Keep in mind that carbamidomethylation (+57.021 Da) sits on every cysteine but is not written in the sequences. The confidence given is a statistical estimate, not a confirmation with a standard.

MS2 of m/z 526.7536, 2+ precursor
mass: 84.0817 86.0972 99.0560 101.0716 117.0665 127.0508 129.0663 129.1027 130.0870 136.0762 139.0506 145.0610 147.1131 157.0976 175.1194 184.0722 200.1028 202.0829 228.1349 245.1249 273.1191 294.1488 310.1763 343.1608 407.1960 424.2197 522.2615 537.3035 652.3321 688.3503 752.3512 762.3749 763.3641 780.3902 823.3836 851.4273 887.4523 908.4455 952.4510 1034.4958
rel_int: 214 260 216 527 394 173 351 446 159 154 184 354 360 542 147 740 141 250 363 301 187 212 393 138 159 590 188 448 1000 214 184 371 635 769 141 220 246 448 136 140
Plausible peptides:
- GSGAQDINYK	99%
PTMs: none
Molecular formula: C44H69N13O17
Calculated mass: 1051.4934 Da
Precursor mass error: -0.8 ppm
Explained intensity: 81%
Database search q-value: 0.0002
Protein's organism: Enterobacter cloacae
Order taken from the database: G1-S2
Explained peaks: [(147.11, "y1"), (310.18, "y2"), (424.22, "y3"), (537.30, "y4"), (652.33, "y5"), (780.39, "y6"), (851.43, "y7"), (908.45, "y8"), (145.06, "b2"), (202.08, "b3"), (273.12, "b4"), (129.10, "y1-H2O"), (130.09, "y1-NH3"), (407.20, "y3-NH3"), (762.37, "y6-H2O"), (763.36, "y6-NH3"), (127.05, "b2-H2O"), (184.07, "b3-H2O"), (117.07, "a2"), (245.12, "a4"), (129.07, "internal GA"), (200.10, "internal AQ"), (228.13, "internal IN"), (343.16, "internal DIN"), (84.08, "K-NH3 immonium"), (86.10, "L/I immonium"), (101.07, "Q immonium"), (136.08, "Y immonium")]

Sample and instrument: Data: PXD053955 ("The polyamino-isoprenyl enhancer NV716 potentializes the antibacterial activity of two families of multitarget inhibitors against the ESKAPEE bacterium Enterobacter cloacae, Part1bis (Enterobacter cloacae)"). Source species: Enterobacter cloacae. Experimental condition: strain: ATCC 23355; material: cell lysate; extract: streptavidin enrichment of click-labelled proteins. Peptides were produced with trypsin as the protease. Instrument for these spectra: Q Exactive Plus. Fragments with a clear isotope pattern were recalculated as singly charged ions.